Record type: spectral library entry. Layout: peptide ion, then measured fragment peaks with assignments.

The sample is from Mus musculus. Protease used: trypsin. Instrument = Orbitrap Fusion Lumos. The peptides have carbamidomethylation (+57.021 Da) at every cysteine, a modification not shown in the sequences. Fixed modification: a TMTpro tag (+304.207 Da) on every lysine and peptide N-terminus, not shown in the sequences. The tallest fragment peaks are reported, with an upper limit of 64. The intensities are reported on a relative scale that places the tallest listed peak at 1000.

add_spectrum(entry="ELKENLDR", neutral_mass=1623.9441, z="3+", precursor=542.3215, MZ=[101.0715, 102.0554, 110.0717, 112.0879, 116.0714, 120.0694, 136.0762, 145.0616, 158.0928, 159.1136, 175.1195, 187.1090, 225.0989, 230.1719, 273.1189, 304.2163, 305.2161, 388.2900, 390.3064, 418.3002, 434.2603, 451.3197, 452.3036, 453.3064, 490.3288, 500.2560, 517.2752, 525.8216, 547.3418, 550.2891, 554.8504, 590.3866, 611.8712, 618.3834, 698.4008, 719.3927, 724.4068, 725.9174, 726.4248, 726.9073, 727.4192, 732.4126, 734.9207, 735.4218, 953.5741, 1036.5753, 1140.6172, 1142.6132, 1239.6548, 1240.6788, 1281.6920, 1285.6609, 1294.7051, 1295.7155, 1296.7092, 1297.7007, 1302.6735, 1312.7203, 1314.7208, 1316.7238, 1317.7465, 1340.7035, 1342.7148, 1369.7583], i=[76, 54, 199, 90, 68, 60, 67, 74, 82, 90, 1000, 51, 54, 220, 88, 107, 167, 108, 60, 119, 162, 107, 48, 93, 88, 48, 159, 54, 351, 126, 91, 73, 101, 273, 69, 72, 50, 53, 74, 69, 95, 83, 357, 613, 49, 79, 74, 50, 56, 86, 82, 64, 107, 137, 156, 201, 191, 516, 791, 455, 183, 88, 155, 66], label=["", "imm. E", "", "imm. R-NH3", "", "", "", "", "y1-NH3", "", "y1", "", "", "", "y2-NH3", "", "tag ion", "", "", "", "b1", "", "", "", "b3(2+)", "y4-NH3", "y4", "", "b2", "", "b4(2+)", "", "b5(2+)", "", "", "", "", "b7(2+)", "b7(2+) isotope", "", "", "", "", "", "", "", "", "", "", "", "", "", "", "", "", "", "", "", "", "", "", "", "", ""])
Chance of being right: 90%

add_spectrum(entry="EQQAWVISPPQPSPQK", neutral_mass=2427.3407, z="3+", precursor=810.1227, MZ=[101.0717, 110.0721, 157.0976, 159.0921, 165.0427, 191.8824, 192.9290, 197.3375, 226.1183, 230.1707, 248.3750, 290.1772, 305.2163, 313.9774, 323.1711, 338.7208, 381.2114, 388.2899, 434.2585, 451.3236, 473.7738, 474.2525, 562.3282, 564.4000, 579.3876, 581.3101, 591.8491, 676.4299, 677.4427, 690.3788, 695.4523, 733.4203, 761.4181, 763.4708, 860.5214, 919.4975, 947.4950, 1046.5756, 1464.7607, 1748.5714], i=[239, 178, 121, 552, 134, 139, 122, 109, 176, 405, 117, 141, 426, 135, 295, 391, 215, 160, 211, 1000, 117, 170, 178, 166, 165, 131, 561, 667, 213, 430, 333, 127, 973, 138, 471, 301, 640, 369, 158, 141], label=["imm. Q", "", "", "imm. W", "", "", "", "", "internal-PQ", "", "", "", "tag ion", "", "internal-PPQ", "y3(2+)", "", "", "b1", "y1", "", "", "b2", "", "y2", "", "y8(2+)", "y3", "", "b3", "", "a4", "b4", "y4", "y5", "a5", "b5", "b6", "", ""])
Chance of being right: 99%

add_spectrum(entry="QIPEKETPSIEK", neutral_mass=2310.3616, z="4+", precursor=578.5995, MZ=[102.0558, 110.0718, 110.1851, 136.0769, 149.0460, 157.0981, 167.0560, 167.0829, 173.1297, 175.1202, 185.0940, 199.1088, 221.0880, 227.1046, 230.1718, 239.0959, 281.6802, 305.2166, 322.2458, 330.2090, 343.2046, 347.3489, 355.0699, 357.0703, 388.2901, 394.7302, 405.2838, 418.3013, 429.9013, 433.2761, 451.3219, 518.3656, 529.3524, 546.3597, 562.3551, 580.3656, 602.8848, 667.4048, 667.9181, 693.4464, 703.9326, 772.4686, 780.4861, 788.4526, 790.4835, 790.9600, 792.4280, 877.5359, 1150.3438, 1179.6316, 2154.8376, 2220.8530], i=[79, 175, 62, 54, 85, 88, 50, 143, 70, 99, 127, 97, 59, 101, 221, 65, 78, 294, 74, 164, 57, 65, 65, 105, 228, 100, 77, 140, 71, 1000, 552, 122, 66, 595, 199, 533, 130, 225, 84, 194, 83, 85, 179, 99, 66, 68, 69, 212, 63, 61, 64, 68], label=["imm. E", "", "", "", "", "internal-PS-CO", "", "internal-PS-H2O", "", "", "internal-PS", "internal-TP", "", "internal-PE", "", "", "y2-H2O(2+)", "tag ion", "", "", "", "", "", "", "", "", "a1", "", "", "b1", "y1", "a2", "", "b2", "y2-H2O", "y2", "b5(2+)", "b6(2+)", "", "y3", "", "", "y4", "internal-PEKE", "", "", "", "y5", "", "", "", ""])
Chance of being right: 99%